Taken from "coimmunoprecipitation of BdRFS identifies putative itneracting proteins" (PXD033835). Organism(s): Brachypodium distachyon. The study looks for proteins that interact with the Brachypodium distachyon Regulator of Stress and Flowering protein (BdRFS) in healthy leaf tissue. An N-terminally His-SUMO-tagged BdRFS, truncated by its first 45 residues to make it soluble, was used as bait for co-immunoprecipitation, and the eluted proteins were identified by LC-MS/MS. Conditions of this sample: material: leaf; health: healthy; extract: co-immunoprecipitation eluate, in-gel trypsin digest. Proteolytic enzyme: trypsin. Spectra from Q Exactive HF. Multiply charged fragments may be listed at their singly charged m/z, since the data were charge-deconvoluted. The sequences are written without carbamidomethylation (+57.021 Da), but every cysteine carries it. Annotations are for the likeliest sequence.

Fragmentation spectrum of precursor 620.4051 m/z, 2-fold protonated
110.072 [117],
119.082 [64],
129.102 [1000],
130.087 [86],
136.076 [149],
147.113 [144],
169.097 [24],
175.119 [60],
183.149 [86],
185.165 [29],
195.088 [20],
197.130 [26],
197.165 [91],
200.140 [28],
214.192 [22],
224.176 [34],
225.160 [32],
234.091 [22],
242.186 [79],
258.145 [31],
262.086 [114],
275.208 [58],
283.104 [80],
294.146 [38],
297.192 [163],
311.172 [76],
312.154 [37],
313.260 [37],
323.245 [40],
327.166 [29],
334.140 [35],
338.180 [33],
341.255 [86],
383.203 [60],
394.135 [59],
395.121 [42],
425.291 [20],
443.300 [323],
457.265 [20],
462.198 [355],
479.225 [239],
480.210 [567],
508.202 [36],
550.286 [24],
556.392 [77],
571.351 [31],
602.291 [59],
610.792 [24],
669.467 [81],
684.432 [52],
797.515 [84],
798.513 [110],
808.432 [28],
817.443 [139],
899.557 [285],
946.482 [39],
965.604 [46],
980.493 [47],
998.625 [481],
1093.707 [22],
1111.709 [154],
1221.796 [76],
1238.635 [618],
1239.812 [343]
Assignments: {"y(1)-18": 129.102, "y(9)": 998.625, "precursor": 1239.812, "y(4)": 443.300, "y(8)": 899.557, "internal-PAK": 297.192, "y(10)": 1111.709, "y(1)": 147.113, "y(7)": 798.513, "b(3)": 341.255, "y(1)-17": 130.087, "b(7)": 797.515, "y(6)": 669.467, "b(2)": 242.186, "y(2)": 275.208, "b(6)": 684.432, "b(9)": 965.604, "b(3)-18": 323.245, "a(3)": 313.260, "b(2)-18": 224.176, "b(2)-17": 225.160, "b(5)": 571.351, "b(10)": 1093.707, "a(2)": 214.192, "internal-TEIL": 457.265}
Call: KIVTEILPAKK (almost certain, 99%)
Modifications: none
Elemental formula: C58H106N14O15
Calculated monoisotopic mass: 1238.7962 Da
Intensity explained: 51%
Cleavages seen: 9 of 10
Source protein: peptide-methionine (S)-S-oxide reductase (LOC100824310, A0A0Q3HWK4)
Protein positions: 212-222